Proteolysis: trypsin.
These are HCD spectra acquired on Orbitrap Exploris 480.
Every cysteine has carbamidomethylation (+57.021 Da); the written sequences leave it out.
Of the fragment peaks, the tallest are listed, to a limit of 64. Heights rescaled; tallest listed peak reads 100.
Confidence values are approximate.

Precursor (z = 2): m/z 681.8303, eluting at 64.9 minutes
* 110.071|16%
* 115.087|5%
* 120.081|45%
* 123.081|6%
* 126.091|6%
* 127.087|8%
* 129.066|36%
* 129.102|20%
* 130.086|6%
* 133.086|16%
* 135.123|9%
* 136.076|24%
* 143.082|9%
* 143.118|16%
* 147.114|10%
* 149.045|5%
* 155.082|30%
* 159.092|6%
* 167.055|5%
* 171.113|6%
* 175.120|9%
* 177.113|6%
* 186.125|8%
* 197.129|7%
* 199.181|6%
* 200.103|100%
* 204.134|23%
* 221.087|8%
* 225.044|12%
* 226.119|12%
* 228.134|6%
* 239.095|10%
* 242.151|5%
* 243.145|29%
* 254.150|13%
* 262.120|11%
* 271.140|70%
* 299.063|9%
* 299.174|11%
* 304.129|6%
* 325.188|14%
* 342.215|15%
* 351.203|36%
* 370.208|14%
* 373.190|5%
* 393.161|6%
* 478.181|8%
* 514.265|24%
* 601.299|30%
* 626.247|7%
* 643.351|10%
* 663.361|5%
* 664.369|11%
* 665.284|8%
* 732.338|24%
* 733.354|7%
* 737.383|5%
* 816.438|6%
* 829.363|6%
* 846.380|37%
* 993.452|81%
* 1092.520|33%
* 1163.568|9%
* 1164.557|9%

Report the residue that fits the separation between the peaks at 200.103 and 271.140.
gap=71.037; residue=alanine (A); residue mass=71.037

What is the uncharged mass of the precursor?
1361.646 Da, obtained as 2 × (m/z − 1.00728).

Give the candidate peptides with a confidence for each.
GAAAVFNMSYFGK 0.99

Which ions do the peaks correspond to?
115.087 internal-AA-28 | 120.081 imm F | 129.066 b2 | 129.102 y1-18 | 130.086 y1-17 | 136.076 imm Y | 143.082 internal-AA | 143.118 internal-AV-28 | 147.114 y1 | 171.113 internal-AV | 186.125 y2-18 | 200.103 b3 | 204.134 y2 | 242.151 internal-AAV | 243.145 a4 | 262.120 internal-FN | 271.140 b4 | 342.215 a5 | 351.203 y3 | 370.208 b5 | 393.161 internal-FNM | 514.265 y4 | 601.299 y5 | 732.338 y6 | 829.363 y7-17 | 846.380 y7 | 993.452 y8 | 1092.520 y9

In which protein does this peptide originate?
Sarcosine dehydrogenase, mitochondrial (Sardh, Q99LB7), residues 567 to 579.

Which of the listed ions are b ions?
b2, b3, b4 and b5.

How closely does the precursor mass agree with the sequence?
Calculation gives m/z 681.8292, hence an error of +1.6 ppm.

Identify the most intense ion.
mz=200.103; ion=b3; description=the first 3 residues (GAA), charge 1+